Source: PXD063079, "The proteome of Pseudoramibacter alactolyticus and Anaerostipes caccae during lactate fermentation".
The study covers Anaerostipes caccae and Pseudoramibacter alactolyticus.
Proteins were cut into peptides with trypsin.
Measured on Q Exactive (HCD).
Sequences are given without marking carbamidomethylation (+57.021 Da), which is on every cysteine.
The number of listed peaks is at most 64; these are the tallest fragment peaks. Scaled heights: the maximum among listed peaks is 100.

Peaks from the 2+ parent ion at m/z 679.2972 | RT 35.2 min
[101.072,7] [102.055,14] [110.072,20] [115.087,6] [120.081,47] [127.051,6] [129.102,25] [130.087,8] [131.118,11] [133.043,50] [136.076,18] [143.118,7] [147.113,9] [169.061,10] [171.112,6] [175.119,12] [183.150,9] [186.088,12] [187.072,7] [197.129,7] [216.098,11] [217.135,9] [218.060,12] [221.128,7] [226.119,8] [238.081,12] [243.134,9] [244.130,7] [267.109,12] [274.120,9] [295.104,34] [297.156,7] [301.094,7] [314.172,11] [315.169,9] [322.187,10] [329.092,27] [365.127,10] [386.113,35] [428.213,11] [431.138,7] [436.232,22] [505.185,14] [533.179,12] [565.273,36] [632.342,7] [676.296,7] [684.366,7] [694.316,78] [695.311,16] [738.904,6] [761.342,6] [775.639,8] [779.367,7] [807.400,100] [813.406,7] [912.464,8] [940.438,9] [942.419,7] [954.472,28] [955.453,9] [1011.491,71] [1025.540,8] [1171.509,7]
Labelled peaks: a1 (102.055), Imm-F (120.081), Imm-C(cam) (133.043), b2-H2O (169.061), y1 (175.119), b2 (187.072), internal GC (218.060), internal LE (243.134), y2 (322.187), b3-H2O (329.092), internal CGF (365.127), b4-H2O (386.113), y3 (436.232), b5-H2O (533.179), y4 (565.273), y5 (694.316), y6 (807.400), y7 (954.472), y8 (1011.491)
ID: EGCGFLEENFR
ID confidence: 99%
Competing matches: none found
Modified residues: only the fixed ones; Molecular formula: C58H84N16O20S; Calculated mass: 1356.5769 Da; Explained intensity: 57%; Bond coverage: 9 of 10; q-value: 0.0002; From protein: Nitrite/sulfite reductase ferredoxin domain protein (ANACAC_01736, B0MDU3); Protein positions: 293-303; Precursor neutral mass: 1356.580 Da; Residues whose order the peaks leave open: E1-G2